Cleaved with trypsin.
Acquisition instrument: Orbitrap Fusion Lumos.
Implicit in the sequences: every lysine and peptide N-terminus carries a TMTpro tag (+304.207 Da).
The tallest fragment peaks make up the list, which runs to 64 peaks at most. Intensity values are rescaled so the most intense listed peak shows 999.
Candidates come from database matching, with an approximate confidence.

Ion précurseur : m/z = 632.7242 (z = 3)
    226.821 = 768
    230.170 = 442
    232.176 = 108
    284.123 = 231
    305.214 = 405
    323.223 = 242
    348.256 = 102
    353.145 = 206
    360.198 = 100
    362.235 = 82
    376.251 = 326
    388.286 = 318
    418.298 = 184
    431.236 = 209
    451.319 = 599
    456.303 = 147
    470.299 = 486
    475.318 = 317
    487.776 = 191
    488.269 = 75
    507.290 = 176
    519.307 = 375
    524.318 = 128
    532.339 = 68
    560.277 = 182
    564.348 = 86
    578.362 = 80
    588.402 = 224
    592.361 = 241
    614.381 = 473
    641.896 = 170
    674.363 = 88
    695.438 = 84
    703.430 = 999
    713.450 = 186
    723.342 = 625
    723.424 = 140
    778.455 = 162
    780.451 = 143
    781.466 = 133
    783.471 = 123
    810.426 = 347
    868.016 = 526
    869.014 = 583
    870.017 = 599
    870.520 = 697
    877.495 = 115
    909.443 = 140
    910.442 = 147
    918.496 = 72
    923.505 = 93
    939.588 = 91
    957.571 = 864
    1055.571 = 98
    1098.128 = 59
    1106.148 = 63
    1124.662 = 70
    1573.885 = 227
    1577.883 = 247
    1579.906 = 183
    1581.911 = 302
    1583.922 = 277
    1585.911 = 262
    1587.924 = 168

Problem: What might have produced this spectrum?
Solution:
#1 AMKPFVYK (confident)

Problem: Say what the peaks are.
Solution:
  451.32 y(1)+
  614.38 y(2)+
  713.45 y(3)+
  957.57 y(5)+
  695.44 y(6)++
  376.25 b(1)+
  507.29 b(2)+
  939.59 b(3)+
  470.30 b(3)++
  592.36 b(5)++
  641.90 b(6)++
  723.42 b(7)++
  348.26 a(1)+
  305.21 intact tag
Probably co-isolated: GLIDPGESVYEAANR/3 at m/z 632.33, with y(3)+ 360.20, y(4)+ 431.24, b(2)+ 475.32, y(5)+ 560.28, b(3)+ 588.40, b(4)+ 703.43, y(6)+ 723.34, y(8)+ 909.44